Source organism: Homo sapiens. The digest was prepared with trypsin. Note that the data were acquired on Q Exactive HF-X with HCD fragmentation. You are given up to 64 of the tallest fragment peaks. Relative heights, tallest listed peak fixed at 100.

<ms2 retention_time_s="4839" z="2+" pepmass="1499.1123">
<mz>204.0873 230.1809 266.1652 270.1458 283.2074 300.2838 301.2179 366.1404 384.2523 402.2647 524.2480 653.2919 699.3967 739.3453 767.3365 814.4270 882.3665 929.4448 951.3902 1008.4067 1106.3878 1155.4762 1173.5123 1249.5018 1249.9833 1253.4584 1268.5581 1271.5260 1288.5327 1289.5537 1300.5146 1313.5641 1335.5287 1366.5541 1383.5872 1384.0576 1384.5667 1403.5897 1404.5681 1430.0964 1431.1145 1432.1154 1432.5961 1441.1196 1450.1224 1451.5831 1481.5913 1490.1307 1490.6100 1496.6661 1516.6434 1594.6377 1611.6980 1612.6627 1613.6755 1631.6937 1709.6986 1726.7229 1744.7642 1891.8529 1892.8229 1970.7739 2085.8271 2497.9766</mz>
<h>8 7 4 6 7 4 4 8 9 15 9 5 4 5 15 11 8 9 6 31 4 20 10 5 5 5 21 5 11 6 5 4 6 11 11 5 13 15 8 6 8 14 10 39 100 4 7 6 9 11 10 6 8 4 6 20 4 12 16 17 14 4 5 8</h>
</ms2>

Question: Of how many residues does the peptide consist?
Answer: 26 residues long.

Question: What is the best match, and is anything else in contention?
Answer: K[Label:2H(4)]PATPAEDDEDDDIDLFGS[Phospho]DNEEEDK[Label:2H(4)] 99%

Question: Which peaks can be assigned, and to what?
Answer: y2 = 266.1652, y4 = 524.2480, y5 = 653.2919, y6 = 767.3365, y7 = 882.3665, y9 = 1106.3878, y10 = 1253.4584, y11 = 1366.5541, y12 = 1481.5913, y13 = 1594.6377, y14 = 1709.6986, b2 = 230.1809, b3 = 301.2179, b4 = 402.2647, b7 = 699.3967, b8 = 814.4270, b9 = 929.4448, b11 = 1173.5123, b12 = 1288.5327, b13 = 1403.5897, b14 = 1516.6434, b15 = 1631.6937, b16 = 1744.7642, b17 = 1891.8529, y8-H3PO4 = 951.3902, y9-H3PO4 = 1008.4067, y10-H3PO4 = 1155.4762, y11-H3PO4 = 1268.5581, y12-H3PO4 = 1383.5872, y13-H3PO4 = 1496.6661, y14-H3PO4 = 1611.6980, y15-H3PO4 = 1726.7229, y17-H3PO4 = 1970.7739, y18-H3PO4 = 2085.8271, y22-H3PO4 = 2497.9766, y22-H3PO4(2+) = 1249.5018, y24-H3PO4(2+) = 1335.5287, y25-H3PO4(2+) = 1384.0576, b3-H2O = 283.2074, b4-H2O = 384.2523, b12-NH3 = 1271.5260, b15-H2O = 1613.6755, precursor-H3PO4(2+) = 1450.1224, precursor-H2O(2+) = 1490.1307, precursor-NH3(2+) = 1490.6100, internal PAT = 270.1458, y25-H3PO4(2+) iso1 = 1384.5667

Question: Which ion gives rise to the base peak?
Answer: m/z 1450.1224 is precursor-H3PO4(2+): the whole peptide after loss of phosphoric acid.